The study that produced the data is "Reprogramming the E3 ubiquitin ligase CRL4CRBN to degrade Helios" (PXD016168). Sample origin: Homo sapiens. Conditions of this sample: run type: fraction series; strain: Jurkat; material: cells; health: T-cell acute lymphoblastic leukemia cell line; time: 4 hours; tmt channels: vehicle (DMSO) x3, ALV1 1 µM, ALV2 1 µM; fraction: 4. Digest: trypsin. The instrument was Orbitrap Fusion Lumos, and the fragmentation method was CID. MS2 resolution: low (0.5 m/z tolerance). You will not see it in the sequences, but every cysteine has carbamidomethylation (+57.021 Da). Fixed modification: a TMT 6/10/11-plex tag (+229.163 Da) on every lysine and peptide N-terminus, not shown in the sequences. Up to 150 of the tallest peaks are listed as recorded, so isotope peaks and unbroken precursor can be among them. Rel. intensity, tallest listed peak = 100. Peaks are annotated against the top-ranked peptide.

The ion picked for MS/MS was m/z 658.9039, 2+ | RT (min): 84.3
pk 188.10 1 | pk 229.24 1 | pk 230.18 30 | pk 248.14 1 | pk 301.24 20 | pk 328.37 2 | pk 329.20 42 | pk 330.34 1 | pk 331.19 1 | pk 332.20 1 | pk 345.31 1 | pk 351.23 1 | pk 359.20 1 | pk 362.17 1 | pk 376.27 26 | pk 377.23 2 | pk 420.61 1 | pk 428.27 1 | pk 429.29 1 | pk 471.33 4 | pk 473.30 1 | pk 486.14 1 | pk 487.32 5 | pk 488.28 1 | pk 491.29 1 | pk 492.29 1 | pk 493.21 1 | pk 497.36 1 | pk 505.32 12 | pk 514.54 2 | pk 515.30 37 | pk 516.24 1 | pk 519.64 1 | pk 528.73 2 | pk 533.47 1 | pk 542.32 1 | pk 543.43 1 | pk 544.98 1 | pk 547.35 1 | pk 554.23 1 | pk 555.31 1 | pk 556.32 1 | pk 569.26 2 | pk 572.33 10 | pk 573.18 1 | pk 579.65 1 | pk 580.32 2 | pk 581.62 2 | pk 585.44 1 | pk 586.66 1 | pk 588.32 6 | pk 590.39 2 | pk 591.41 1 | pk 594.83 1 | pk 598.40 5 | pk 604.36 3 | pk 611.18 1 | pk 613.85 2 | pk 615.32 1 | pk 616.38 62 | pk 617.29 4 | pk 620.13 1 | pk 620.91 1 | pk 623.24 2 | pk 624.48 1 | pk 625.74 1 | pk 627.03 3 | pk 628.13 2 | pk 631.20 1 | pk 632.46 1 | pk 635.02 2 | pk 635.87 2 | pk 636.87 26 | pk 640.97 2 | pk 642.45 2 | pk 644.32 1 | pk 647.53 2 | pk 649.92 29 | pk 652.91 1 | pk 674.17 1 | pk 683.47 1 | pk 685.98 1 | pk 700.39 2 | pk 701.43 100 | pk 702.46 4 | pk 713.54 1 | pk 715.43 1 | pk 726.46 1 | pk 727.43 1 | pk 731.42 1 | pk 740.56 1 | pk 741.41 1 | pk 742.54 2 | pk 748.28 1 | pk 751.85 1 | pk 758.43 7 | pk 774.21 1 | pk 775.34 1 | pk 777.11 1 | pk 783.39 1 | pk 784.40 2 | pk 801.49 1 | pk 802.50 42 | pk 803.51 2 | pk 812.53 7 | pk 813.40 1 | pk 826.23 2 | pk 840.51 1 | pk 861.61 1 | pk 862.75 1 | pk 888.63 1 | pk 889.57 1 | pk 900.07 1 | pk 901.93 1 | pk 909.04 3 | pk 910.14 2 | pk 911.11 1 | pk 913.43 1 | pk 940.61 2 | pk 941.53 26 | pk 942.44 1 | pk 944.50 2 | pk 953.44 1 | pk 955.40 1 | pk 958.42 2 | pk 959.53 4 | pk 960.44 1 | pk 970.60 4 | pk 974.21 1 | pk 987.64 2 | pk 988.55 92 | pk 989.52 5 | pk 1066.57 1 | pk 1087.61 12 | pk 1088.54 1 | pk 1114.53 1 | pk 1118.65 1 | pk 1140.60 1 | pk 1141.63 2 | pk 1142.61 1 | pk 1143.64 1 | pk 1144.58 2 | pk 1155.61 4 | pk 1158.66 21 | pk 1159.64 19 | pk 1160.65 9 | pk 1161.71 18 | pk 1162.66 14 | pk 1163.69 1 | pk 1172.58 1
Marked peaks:
376.27 y_1 +K
505.32 y_2 +E
604.36 y_3 +V
701.43 y_4 +P
802.50 y_5 +T
988.55 y_6 +W
329.20 b_1 +V
515.30 b_2 +W
616.38 b_3 +T
812.53 b_5 +PV
941.53 b_6 +E
970.60 y_6-H2O
598.40 b_3-H2O
301.24 a_1
588.32 a_3
649.92 precursor-H2O^2
377.23 y_1 isotope
516.24 b_2 isotope
617.29 b_3 isotope
702.46 y_4 isotope
803.51 y_5 isotope
813.40 b_5 isotope
942.44 b_6 isotope
989.52 y_6 isotope
Assignment: VWTPVEK - 0.99
PTMs: only the fixed ones
Molecular formula: C57[13C]8H103N11[15N]2O15
Precursor mass error: +2.0 ppm
Intensity explained: 63%
Bond coverage: 6 of 6
Measured neutral mass: 1315.793 Da